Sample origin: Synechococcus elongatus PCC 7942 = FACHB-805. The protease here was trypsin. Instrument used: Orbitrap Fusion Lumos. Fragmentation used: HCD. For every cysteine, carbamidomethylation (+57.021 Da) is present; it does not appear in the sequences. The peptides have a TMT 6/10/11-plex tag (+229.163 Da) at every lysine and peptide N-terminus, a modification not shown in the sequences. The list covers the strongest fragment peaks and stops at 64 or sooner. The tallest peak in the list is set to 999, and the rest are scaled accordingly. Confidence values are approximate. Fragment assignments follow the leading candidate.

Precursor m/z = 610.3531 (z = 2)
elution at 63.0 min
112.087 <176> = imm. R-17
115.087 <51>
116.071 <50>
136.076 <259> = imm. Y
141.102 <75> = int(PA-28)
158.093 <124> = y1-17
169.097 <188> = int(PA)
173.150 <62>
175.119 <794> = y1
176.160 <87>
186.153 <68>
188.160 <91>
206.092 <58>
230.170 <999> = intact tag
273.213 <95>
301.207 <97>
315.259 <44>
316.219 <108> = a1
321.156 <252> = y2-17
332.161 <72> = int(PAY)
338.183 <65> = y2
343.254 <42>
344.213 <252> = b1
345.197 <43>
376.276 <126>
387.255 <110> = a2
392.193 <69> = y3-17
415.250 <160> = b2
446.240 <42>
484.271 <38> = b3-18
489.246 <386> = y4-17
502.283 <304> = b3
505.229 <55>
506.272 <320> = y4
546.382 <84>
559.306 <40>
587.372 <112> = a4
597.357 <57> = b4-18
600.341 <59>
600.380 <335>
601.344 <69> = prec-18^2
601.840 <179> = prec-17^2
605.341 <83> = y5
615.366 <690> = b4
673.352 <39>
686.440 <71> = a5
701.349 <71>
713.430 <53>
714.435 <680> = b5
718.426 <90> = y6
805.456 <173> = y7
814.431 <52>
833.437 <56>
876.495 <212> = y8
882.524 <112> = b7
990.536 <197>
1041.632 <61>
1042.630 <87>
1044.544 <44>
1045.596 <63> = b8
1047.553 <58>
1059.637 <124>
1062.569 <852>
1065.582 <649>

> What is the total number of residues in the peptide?
Residue count: 9.

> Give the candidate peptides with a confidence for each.
NASLVPAYR
Certainty: 99%

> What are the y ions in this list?
y1, y2, y4, y5, y6, y7 and y8.